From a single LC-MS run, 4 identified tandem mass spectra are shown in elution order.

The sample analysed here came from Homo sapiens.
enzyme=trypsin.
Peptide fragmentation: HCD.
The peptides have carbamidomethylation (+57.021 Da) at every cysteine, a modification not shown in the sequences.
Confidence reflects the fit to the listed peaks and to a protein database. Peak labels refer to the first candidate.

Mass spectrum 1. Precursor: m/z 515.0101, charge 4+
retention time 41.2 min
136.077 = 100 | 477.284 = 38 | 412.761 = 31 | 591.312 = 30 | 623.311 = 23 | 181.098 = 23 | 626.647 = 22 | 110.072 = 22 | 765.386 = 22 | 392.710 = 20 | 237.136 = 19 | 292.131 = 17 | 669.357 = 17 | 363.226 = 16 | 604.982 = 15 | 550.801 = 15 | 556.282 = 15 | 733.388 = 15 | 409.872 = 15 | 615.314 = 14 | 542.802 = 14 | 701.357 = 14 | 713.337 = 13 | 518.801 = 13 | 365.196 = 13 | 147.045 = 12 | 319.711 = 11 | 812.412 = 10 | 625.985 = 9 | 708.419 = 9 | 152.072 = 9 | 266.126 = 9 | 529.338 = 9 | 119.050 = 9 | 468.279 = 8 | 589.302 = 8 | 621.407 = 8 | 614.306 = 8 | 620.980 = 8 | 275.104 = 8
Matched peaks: 319.711 y5^2+, 363.226 y6^2+ +S, 412.761 y7^2+ +V, 477.284 y8^2+ +E, 542.802 y9^2+ +M, 765.386 y13^2+, 556.282 y14^3+ +H, 589.302 y15^3+ +V, 292.131 b2 +YQ, 708.419 y6-NH3, 468.279 y8-H2O^2+, 614.306 y10-NH3^2+, 275.104 b2-NH3, 237.136 VH internal, 365.196 QVH internal, 110.072 imm H, 136.077 imm Y
Rank 1: YQVHQ[Deamidated]GVCMEVSPLRPR (confidence 0.95)

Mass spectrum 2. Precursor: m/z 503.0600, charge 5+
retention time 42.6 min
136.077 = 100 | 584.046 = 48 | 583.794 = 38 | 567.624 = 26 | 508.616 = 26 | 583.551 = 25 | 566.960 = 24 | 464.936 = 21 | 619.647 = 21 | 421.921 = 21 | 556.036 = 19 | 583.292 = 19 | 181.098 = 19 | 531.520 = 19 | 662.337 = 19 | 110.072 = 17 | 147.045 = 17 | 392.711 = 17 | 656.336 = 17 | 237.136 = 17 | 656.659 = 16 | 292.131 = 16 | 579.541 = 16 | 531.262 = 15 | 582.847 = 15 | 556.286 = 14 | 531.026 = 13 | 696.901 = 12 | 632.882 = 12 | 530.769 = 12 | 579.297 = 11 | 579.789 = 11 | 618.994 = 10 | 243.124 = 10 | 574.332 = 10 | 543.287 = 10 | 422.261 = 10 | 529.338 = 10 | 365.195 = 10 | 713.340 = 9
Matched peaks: 582.847 y9^2+, 421.921 y10^3+ +V, 696.901 y11^2+ +E, 464.936 y11^3+, 292.131 b2 +YQ, 713.340 b6, 574.332 y9-NH3^2+, 365.195 QVH internal, 110.072 imm H, 136.077 imm Y
Rank 1: YQVHQGVCM[Oxidation]EVSPLRPRPWR (confidence 0.90)

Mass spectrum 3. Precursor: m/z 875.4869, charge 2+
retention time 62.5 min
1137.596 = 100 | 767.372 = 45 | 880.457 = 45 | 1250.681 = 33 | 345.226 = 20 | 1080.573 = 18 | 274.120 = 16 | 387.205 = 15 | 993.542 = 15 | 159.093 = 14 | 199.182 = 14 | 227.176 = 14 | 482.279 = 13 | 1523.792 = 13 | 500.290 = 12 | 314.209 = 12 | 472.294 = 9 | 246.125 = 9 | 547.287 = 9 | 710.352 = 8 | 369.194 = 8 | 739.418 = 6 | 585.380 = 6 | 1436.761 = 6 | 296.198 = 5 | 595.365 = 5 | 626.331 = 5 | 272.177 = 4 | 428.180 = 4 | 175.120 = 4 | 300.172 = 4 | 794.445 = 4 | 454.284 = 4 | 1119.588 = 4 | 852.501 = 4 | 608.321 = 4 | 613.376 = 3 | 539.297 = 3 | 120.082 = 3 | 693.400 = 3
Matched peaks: 175.120 y1 +R, 345.226 y3 +GL, 547.287 y5 +SD, 710.352 y6 +Y, 767.372 y7 +G, 880.457 y8 +I, 993.542 y9 +I, 1080.573 y10 +S, 1137.596 y11 +G, 1250.681 y12 +L, 1436.761 y13 +W, 1523.792 y14 +S, 227.176 b2 +LL, 314.209 b3 +S, 500.290 b4 +W, 613.376 b5 +L, 1119.588 y11-H2O, 296.198 b3-H2O, 482.279 b4-H2O, 595.365 b5-H2O, 739.418 b7-H2O, 852.501 b8-H2O, 199.182 a2, 472.294 a4, 585.380 a5, 246.125 SW-CO internal, 272.177 WL-CO internal, 274.120 SW internal, 300.172 WL internal, 369.194 LSW-H2O internal, 387.205 LSW internal, 159.093 imm W
Rank 1: LLSWLGSIIGYSDGLR (confidence 0.99)

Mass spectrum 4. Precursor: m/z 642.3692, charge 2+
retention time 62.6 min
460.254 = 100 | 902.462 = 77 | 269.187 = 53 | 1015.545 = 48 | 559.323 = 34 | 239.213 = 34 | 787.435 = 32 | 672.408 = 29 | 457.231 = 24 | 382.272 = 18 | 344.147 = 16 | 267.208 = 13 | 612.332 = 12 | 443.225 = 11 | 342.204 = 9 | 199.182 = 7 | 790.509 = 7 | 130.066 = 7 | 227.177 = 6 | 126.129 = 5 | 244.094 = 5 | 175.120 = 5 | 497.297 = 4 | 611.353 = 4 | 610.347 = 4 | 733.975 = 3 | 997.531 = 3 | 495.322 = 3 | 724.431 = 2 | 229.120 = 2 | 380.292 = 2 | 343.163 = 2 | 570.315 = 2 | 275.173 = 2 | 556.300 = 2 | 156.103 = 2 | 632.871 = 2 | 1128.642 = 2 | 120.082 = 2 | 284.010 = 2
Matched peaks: 175.120 y1 +R, 460.254 y4 +PTS, 559.323 y5 +V, 672.408 y6 +L, 787.435 y7 +D, 902.462 y8 +D, 1015.545 y9 +L, 1128.642 y10 +L, 156.103 b1 +[Acetyl]-L, 269.187 b2 +L, 382.272 b3 +L, 497.297 b4 +D, 612.332 b5 +D, 443.225 y4-NH3, 997.531 y9-H2O, 199.182 LL-CO internal, 227.177 LL internal, 229.120 LD internal, 342.204 LLD internal, 344.147 LDD internal, 457.231 LLDD internal
Rank 1: [Acetyl]-LLLDDLVPTSR (confidence 0.99)